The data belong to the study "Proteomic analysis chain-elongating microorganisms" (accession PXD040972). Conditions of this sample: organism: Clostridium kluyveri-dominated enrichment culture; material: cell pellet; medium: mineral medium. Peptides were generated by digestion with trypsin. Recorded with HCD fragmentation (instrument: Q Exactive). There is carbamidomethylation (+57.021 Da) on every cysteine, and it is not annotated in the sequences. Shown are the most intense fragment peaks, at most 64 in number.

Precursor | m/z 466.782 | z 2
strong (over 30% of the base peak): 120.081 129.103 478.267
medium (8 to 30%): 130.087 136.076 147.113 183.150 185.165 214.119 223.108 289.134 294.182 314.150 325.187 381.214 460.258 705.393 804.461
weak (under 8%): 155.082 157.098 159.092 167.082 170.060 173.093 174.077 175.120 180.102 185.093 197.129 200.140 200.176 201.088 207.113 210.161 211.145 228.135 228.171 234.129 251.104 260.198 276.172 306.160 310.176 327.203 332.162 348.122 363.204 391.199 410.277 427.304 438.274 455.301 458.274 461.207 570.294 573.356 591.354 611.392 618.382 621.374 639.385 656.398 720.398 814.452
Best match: KVNIPSFK (prob. 0.99)
Modified residues: none; Matched intensity: 74%; Backbone bonds with an ion: 7 of 7; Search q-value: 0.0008; Observed mass: 931.549 Da; Order not fixed by the main ion series: none
Assigned peaks: [(147.113, "y1+"), (294.182, "y2+"), (381.214, "y3+"), (478.267, "y4+"), (591.354, "y5+"), (705.393, "y6+"), (804.461, "y7+"), (228.171, "b2+"), (455.301, "b4+"), (639.385, "b6+"), (129.103, "y1-H2O+"), (130.087, "y1-NH3+"), (276.172, "y2-H2O+"), (363.204, "y3-H2O+"), (460.258, "y4-H2O+"), (210.161, "b2-H2O+"), (211.145, "b2-NH3+"), (325.187, "b3-NH3+"), (438.274, "b4-NH3+"), (621.374, "b6-H2O+"), (200.176, "a2+"), (427.304, "a4+"), (611.392, "a6+"), (458.274, "precursor-NH3++"), (157.098, "internal PS-CO"), (167.082, "internal PS-H2O"), (185.093, "internal PS"), (200.140, "internal NI-CO"), (214.119, "internal VN"), (228.135, "internal NI"), (314.150, "internal PSF-H2O"), (327.203, "internal VNI"), (332.162, "internal PSF"), (120.081, "immonium F")]